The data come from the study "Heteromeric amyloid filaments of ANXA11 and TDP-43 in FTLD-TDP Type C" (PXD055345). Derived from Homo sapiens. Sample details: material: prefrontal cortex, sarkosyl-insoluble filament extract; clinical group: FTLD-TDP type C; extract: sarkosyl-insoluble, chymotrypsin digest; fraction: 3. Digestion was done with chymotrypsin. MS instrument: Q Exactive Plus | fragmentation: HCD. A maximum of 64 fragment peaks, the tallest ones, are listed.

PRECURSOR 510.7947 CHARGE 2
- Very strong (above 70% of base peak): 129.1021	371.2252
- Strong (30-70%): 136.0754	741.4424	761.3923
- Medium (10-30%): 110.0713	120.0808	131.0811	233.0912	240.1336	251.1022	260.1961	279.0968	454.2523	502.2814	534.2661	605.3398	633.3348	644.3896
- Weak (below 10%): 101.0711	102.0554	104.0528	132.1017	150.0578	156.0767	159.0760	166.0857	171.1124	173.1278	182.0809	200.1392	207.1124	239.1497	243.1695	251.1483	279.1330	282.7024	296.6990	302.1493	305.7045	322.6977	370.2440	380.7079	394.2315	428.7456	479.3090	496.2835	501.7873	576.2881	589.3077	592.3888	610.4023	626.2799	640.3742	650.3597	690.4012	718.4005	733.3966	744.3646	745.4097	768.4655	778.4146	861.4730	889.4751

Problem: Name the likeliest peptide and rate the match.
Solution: YDVRVQKI - fairly high

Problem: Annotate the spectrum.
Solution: 132.1017 [y1]; 260.1961 [y2]; 279.0968 [b2]; 534.2661 [b4]; 633.3348 [b5]; 761.3923 [b6]; 243.1695 [y2-NH3]; 370.2440 [y3-H2O]; 371.2252 [y3-NH3]; 744.3646 [b6-NH3]; 251.1022 [a2]; 605.3398 [a5]; 733.3966 [a6]; 501.7873 [p-H2O++]; 502.2814 [p-NH3++]; 101.0711 [imm(Q)]; 136.0754 [imm(Y)]

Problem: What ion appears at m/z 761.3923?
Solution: The identity of the m/z 761.3923 peak is b6: the first 6 residues (YDVRVQ), charge 1+.

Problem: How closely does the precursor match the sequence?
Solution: The theoretical value, m/z 510.7955, yields a relative error of -1.5 ppm.

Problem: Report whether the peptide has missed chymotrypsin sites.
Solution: Cleavage was missed after Y1, for a total of 1.